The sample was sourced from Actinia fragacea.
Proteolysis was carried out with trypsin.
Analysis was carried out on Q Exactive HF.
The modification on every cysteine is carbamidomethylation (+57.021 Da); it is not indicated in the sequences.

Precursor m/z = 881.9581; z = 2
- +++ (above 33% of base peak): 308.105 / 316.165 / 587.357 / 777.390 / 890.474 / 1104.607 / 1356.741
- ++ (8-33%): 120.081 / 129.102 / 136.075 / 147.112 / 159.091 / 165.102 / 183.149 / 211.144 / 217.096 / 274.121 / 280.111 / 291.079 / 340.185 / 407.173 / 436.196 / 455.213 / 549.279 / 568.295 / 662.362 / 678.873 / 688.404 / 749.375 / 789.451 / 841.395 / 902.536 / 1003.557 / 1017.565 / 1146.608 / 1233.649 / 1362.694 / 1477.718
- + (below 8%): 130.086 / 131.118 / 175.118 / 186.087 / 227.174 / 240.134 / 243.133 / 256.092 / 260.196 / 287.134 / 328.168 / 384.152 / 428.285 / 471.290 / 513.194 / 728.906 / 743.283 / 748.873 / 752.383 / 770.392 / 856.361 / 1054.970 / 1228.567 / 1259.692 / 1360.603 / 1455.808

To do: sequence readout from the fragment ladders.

The precursor sits at m/z 881.9581 with charge 2+, so the neutral mass is 1761.902 Da.

The y-ion series, read from the C-terminus, with a start of 19.018 (water plus a proton):
y1 147.112: +128.094 = K
y2 260.196: +113.084 = L/I
y? 587.357: +327.161 = an unread stretch
y? 688.404: +101.047 = T
y? 789.451: +101.047 = T
y? 902.536: +113.085 = L/I
y? 1017.565: +115.029 = D
y? 1146.608: +129.043 = E
y? 1259.692: +113.084 = L/I
y? 1356.741: +97.049 = P
y? 1455.808: +99.067 = V
MH+ minus the last y ion: 307.10 = a gap that fits C(+57.02) + F (order open)

b ladder (N-terminus first), start = proton (1.007):
b2 308.105: +307.098 = a gap that fits C(+57.02) + F (order open)
b3 407.173: +99.068 = V

Combined: [gap 307.098]VPLEDLTT[gap 327.161]LK. These steps give only the mass of each gap. Each L may be isoleucine.

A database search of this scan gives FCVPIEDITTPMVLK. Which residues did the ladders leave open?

Gap 307.098 -> FC[Carbamidomethyl] (307.099)
Gap 327.161 -> PMV (327.162)
Whole peptide: calculated 1761.905 Da, measured 1761.902.

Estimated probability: 0.99
Annotation: [(147.112, "y1"), (260.196, "y2"), (587.357, "y5"), (688.404, "y6"), (789.451, "y7"), (902.536, "y8"), (1017.565, "y9"), (1146.608, "y10"), (1259.692, "y11"), (1356.741, "y12"), (678.873, "y12 2+"), (1455.808, "y13"), (308.105, "b2"), (407.173, "b3"), (129.102, "y1-H2O"), (130.086, "y1-NH3"), (280.111, "a2"), (183.149, "int(PI-CO)"), (211.144, "int(PI)"), (243.133, "int(IE)"), (328.168, "int(PMV)"), (340.185, "int(PIE)"), (455.213, "int(PIED)"), (568.295, "int(PIEDI)"), (120.081, "imm. F")]
Likely also present: GAGTDEETLIDILCTR/2 at m/z 882.43, with y1 175.118, b3 186.087, b4 287.134, y3 436.196, y4 549.279, y5 662.362, y6 777.390, y7 890.474, y8 1003.557, y9 1104.607, y10 1233.649, y11 1362.694, y12 1477.718